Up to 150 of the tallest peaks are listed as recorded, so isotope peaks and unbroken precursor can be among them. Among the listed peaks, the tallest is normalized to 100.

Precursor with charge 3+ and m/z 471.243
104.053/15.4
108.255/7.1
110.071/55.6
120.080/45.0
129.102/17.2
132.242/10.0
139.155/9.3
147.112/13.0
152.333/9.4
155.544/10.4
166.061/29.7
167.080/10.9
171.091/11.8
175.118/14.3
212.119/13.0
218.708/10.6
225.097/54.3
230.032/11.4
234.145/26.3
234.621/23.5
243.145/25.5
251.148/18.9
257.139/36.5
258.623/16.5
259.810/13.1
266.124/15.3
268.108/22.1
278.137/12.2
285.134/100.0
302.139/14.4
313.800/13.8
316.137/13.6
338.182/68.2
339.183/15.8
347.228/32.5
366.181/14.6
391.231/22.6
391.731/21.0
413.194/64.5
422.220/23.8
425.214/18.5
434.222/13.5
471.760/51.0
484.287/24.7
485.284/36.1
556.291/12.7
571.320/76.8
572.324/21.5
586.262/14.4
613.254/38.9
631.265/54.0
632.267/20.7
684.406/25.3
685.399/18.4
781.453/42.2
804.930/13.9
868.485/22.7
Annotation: 147.112 is y1, 234.145 is y2, 347.228 is y3, 484.287 is y4, 571.320 is y5, 684.406 is y6, 781.453 is y7, 391.231 is y7(2+), 868.485 is y8, 422.220 is y11(3+), 285.134 is b2, 413.194 is b3, 631.265 is b5, 316.137 is b5(2+), 129.102 is y1-18, 613.254 is b5-18, 257.139 is a2, 225.097 is int(SH), 251.148 is int(HI), 266.124 is int(HQ), 338.182 is int(ISH), 425.214 is int(SHIS), 104.053 is M immonium, 110.071 is H immonium, 120.080 is F immonium, 339.183 is int(ISH) isotope, 391.731 is y7(2+) isotope, 572.324 is y5 isotope, 632.267 is b5 isotope
Peptide call: FHQMSPISHISK
Estimated confidence: 0.99
PTMs: none | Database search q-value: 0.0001 | Neutral mass: 1410.707 Da | Residues the ladder does not order: none

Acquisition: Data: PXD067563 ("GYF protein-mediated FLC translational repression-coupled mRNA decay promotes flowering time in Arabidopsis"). Sampled organism(s): Arabidopsis thaliana. The peptides come from proteins digested with trypsin. MS instrument: Orbitrap Eclipse | fragmentation: HCD.